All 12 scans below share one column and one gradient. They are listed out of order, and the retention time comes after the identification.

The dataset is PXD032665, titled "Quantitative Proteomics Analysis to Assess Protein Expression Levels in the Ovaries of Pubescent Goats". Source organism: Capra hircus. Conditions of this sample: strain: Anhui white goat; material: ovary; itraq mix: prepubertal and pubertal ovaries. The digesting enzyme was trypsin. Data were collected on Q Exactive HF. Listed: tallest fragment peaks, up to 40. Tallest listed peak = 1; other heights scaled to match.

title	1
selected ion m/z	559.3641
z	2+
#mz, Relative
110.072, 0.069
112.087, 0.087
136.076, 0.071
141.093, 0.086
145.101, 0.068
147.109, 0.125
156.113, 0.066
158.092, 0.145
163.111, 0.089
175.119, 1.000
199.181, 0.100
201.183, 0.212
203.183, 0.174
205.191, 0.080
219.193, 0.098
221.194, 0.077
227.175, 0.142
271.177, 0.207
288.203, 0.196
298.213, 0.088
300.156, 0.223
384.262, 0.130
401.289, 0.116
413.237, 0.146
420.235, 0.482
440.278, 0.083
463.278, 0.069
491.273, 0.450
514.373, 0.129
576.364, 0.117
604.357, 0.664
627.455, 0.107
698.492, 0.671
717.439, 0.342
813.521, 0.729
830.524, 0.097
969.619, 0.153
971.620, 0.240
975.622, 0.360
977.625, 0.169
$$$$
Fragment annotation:
175.119	y1
288.203	y2
401.289	y3
514.373	y4
627.455	y5
698.492	y6
420.235	b1
491.273	b2
604.357	b3
717.439	b4
830.524	b5
158.092	y1-NH3
271.177	y2-NH3
384.262	y3-NH3
463.278	a2
576.364	a3
199.181	int(II-CO)
227.175	int(II)
298.213	int(AII)
112.087	imm R-NH3
First choice: (+304.21)-DAIILLR (confident, 99%)
RT (min): 45.8

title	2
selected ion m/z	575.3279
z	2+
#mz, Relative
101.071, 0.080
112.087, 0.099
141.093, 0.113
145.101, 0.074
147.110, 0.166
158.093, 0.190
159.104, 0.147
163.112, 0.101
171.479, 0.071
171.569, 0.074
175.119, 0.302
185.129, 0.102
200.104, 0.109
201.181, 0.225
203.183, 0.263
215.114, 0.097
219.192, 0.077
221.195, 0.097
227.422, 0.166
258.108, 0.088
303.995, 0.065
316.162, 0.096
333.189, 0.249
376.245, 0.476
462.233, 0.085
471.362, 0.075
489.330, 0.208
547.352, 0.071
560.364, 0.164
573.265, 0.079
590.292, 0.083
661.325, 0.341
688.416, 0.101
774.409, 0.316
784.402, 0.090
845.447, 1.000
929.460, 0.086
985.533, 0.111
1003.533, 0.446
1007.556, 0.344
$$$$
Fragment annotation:
175.119	y1
333.189	y3
462.233	y4
590.292	y5
661.325	y6
774.409	y7
376.245	b1
489.330	b2
560.364	b3
688.416	b4
158.093	y1-NH3
215.114	y2-NH3
316.162	y3-NH3
573.265	y5-NH3
101.071	imm Q
112.087	imm R-NH3
First choice: (+304.21)-ALAQETGR (confident, 99%)
RT (min): 24.2

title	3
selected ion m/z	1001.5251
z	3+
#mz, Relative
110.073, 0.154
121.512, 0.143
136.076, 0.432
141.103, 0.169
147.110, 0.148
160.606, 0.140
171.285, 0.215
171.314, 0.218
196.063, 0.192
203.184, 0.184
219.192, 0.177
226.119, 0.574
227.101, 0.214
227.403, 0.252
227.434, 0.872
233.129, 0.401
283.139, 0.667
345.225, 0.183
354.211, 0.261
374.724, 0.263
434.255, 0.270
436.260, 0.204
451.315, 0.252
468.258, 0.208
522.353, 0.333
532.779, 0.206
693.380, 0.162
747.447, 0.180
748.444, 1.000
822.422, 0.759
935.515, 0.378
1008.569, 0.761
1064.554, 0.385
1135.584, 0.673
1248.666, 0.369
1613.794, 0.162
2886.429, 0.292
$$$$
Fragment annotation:
451.315	y1
522.353	y2
748.444	y4
374.724	y4 2+
1008.569	y6
693.380	b4
822.422	b5
935.515	b6
1064.554	b7
1135.584	b8
1248.666	b9
1613.794	b12
226.119	int(PQ)
227.101	int(PE)
283.139	int(PQG)
136.076	imm Y
First choice: (+304.21)-SGPFELEALYSDPQGVPYPEAK(+304.21) (confident, 99%)
RT (min): 54.5

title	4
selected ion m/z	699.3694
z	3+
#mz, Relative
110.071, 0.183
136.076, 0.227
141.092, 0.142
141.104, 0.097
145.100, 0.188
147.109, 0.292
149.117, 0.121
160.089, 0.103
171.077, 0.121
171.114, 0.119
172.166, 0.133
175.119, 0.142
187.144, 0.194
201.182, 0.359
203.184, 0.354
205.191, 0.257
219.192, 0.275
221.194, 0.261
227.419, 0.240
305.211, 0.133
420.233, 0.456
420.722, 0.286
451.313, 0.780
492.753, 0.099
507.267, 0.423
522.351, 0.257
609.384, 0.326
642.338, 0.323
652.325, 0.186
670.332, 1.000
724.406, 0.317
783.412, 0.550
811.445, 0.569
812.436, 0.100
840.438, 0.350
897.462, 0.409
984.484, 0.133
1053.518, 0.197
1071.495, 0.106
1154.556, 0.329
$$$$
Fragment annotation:
451.313	y1
522.351	y2
609.384	y3
724.406	y4
811.445	y5
420.233	b1
507.267	b2
670.332	b3
783.412	b4
840.438	b5
897.462	b6
984.484	b7
652.325	b3-H2O
1053.518	b8-H2O
1154.556	b9-H2O
642.338	a3
812.436	a5
136.076	imm Y
305.211	intact tag
First choice: (+304.21)-DSYLGGSSTISDSAK(+304.21) (confident, 99%)
RT (min): 34.0

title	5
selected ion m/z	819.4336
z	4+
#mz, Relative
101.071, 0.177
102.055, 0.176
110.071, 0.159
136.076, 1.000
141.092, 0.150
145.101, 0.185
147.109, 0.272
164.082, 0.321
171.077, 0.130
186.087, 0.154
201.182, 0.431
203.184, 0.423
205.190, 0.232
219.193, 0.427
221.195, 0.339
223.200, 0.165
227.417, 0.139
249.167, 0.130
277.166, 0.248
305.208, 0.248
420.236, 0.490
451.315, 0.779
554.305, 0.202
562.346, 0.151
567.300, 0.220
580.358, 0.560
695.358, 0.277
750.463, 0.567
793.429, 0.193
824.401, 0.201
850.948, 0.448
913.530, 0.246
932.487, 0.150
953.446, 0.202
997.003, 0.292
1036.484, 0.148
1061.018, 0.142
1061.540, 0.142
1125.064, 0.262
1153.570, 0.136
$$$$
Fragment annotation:
451.315	y1
580.358	y2
750.463	y4
913.530	y5
420.236	b1
567.300	b2
695.358	b3
824.401	b4
953.446	b5
1153.570	b7
793.429	b8 2+
850.948	b9 2+
932.487	b10 2+
997.003	b11 2+
1061.018	b13 2+
1125.064	b14 2+
562.346	y2-H2O
1036.484	b6-H2O
186.087	int(GQ)
101.071	imm Q
102.055	imm E
136.076	imm Y
First choice: (+304.21)-DFQEETVK(+304.21)DYEAGQLYGLEK(+304.21) (confident, 99%)
RT (min): 44.8

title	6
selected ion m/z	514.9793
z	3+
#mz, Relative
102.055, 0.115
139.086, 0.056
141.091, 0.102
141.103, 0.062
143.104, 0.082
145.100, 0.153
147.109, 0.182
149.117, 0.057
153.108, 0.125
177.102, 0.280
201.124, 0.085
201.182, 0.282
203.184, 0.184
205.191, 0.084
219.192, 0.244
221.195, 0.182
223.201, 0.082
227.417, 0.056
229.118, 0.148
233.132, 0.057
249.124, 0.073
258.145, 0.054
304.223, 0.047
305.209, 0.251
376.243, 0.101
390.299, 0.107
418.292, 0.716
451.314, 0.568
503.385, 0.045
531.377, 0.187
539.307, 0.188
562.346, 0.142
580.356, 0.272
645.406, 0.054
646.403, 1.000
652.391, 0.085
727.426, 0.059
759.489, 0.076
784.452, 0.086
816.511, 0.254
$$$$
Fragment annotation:
451.314	y1
580.356	y2
727.426	y3
784.452	y4
418.292	b1
531.377	b2
646.403	b3
759.489	b4
816.511	b5
562.346	y2-H2O
390.299	a1
503.385	a2
201.124	int(LD-CO)
229.118	int(LD)
102.055	imm E
305.209	intact tag
First choice: (+304.21)-ILDLGFEK(+304.21) (confident, 99%)
RT (min): 53.2

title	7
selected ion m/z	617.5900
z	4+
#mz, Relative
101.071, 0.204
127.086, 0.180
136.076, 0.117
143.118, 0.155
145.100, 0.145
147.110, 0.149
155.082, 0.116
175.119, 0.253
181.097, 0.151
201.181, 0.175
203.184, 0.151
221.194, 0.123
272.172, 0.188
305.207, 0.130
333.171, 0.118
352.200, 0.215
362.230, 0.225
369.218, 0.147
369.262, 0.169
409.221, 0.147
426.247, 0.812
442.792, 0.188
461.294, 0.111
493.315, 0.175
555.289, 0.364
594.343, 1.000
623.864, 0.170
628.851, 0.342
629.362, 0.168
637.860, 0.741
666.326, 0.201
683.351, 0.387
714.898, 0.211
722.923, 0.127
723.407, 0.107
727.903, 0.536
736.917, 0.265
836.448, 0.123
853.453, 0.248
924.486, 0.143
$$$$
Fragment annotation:
175.119	y1
272.172	y2
369.218	y3
426.247	y4
555.289	y5
683.351	y6
853.453	y8
924.486	y9
369.262	b1 2+
442.792	b2 2+
493.315	b3 2+
594.343	b5 2+
637.860	b6 2+
736.917	b8 2+
836.448	b11 2+
352.200	y3-NH3
409.221	y4-NH3
666.326	y6-NH3
333.171	y6-H2O 2+
628.851	b6-H2O 2+
629.362	b6-NH3 2+
727.903	b8-H2O 2+
127.086	int(GP-CO)
155.082	int(GP)
101.071	imm Q
First choice: (+304.21)-K(+304.21)FTSDSPTAAGLQEGPPR (confident, 99%)
RT (min): 34.0

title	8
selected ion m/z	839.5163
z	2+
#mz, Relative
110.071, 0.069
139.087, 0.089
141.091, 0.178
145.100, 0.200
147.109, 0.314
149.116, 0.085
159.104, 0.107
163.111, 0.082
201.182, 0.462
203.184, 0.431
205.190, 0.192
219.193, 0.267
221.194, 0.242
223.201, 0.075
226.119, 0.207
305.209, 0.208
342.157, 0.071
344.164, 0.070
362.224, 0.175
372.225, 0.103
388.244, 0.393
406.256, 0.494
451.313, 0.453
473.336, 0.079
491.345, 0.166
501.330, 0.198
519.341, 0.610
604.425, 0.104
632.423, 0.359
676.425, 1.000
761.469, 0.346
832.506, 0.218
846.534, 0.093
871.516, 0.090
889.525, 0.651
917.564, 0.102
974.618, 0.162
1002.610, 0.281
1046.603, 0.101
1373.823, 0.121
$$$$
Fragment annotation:
451.313	y1
676.425	y3
846.534	y5
917.564	y6
1046.603	y7
406.256	b1
519.341	b2
632.423	b3
761.469	b4
832.506	b5
889.525	b6
1002.610	b7
501.330	b2-H2O
871.516	b6-H2O
491.345	a2
604.425	a3
974.618	a7
226.119	int(PQ)
305.209	intact tag
First choice: (+304.21)-TLIEAGLPQK(+304.21) (confident, 99%)
RT (min): 41.9

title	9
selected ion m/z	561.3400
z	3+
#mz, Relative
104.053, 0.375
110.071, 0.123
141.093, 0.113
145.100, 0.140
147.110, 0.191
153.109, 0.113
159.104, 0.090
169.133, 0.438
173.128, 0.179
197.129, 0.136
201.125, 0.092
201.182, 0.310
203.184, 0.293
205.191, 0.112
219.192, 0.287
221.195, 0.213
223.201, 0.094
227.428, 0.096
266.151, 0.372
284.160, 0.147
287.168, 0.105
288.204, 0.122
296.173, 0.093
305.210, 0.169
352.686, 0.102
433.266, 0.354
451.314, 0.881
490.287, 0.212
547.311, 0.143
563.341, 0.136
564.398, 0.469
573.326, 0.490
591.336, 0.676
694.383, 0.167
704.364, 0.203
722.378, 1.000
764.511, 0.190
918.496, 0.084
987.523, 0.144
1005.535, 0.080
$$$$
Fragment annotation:
451.314	y1
564.398	y2
764.511	y4
433.266	b1
490.287	b2
591.336	b3
722.378	b4
918.496	b6
1005.535	b7
573.326	b3-H2O
704.364	b4-H2O
987.523	b7-H2O
563.341	a3
694.383	a4
284.160	int(PVS)
104.053	imm M
305.210	intact tag
First choice: (+304.21)-QGTMPVSLLK(+304.21) (confident, 99%)
RT (min): 44.2

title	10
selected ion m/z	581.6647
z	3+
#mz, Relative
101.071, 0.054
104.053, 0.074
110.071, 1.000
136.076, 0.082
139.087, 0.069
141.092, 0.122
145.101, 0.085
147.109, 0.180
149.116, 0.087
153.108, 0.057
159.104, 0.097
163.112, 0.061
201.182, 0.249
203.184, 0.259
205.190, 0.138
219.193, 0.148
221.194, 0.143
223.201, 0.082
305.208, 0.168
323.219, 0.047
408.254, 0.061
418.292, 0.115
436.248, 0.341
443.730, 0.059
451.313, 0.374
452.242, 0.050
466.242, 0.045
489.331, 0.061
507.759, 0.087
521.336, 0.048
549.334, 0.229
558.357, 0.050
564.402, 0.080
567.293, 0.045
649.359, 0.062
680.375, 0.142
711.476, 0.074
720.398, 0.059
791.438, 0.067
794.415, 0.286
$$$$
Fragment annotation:
451.313	y1
564.402	y2
711.476	y3
436.248	b1
549.334	b2
680.375	b3
794.415	b4
466.242	b5 2+
507.759	b6-H2O 2+
408.254	a1
521.336	a2
104.053	imm M
110.071	imm H
First choice: (+304.21)-MLMNHTFIK(+304.21) (confident, 99%)
RT (min): 42.0

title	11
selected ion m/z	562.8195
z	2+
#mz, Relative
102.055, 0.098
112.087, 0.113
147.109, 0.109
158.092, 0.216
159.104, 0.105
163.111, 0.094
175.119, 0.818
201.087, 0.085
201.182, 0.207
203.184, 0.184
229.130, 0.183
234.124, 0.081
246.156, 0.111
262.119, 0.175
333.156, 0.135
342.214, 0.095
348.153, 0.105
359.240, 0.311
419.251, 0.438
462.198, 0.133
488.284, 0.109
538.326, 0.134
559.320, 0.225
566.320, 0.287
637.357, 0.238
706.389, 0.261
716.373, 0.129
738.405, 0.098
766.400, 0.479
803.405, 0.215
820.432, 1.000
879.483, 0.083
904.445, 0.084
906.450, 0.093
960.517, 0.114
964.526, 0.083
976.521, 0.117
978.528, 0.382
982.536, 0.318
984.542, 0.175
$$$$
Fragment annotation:
175.119	y1
246.156	y2
359.240	y3
488.284	y4
559.320	y5
706.389	y6
419.251	b1
566.320	b2
637.357	b3
766.400	b4
879.483	b5
158.092	y1-NH3
229.130	y2-NH3
342.214	y3-NH3
538.326	a2
738.405	a4
201.087	int(AE)
348.153	int(FAE)
102.055	imm E
112.087	imm R-NH3
First choice: (+304.21)-NFAELAR (confident, 99%)
RT (min): 35.5

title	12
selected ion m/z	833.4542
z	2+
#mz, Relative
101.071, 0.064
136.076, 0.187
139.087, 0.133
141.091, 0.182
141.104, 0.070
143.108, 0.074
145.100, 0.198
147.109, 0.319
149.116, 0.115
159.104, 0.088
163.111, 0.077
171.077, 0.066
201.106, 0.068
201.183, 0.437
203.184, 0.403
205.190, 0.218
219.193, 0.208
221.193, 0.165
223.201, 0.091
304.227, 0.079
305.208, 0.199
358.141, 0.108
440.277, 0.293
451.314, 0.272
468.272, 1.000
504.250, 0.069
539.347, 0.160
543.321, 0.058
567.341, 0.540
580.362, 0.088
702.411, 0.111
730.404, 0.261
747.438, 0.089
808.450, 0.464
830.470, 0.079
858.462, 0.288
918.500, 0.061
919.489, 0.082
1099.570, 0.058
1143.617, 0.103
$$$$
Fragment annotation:
451.314	y1
580.362	y2
808.450	y4
1099.570	y6
468.272	b1
567.341	b2
730.404	b3
858.462	b4
918.500	y5-H2O
919.489	y5-NH3
440.277	a1
539.347	a2
702.411	a3
830.470	a4
358.141	int(PME)
101.071	imm Q
136.076	imm Y
First choice: (+304.21)-YVYQPMEK(+304.21) (confident, 99%)
RT (min): 35.6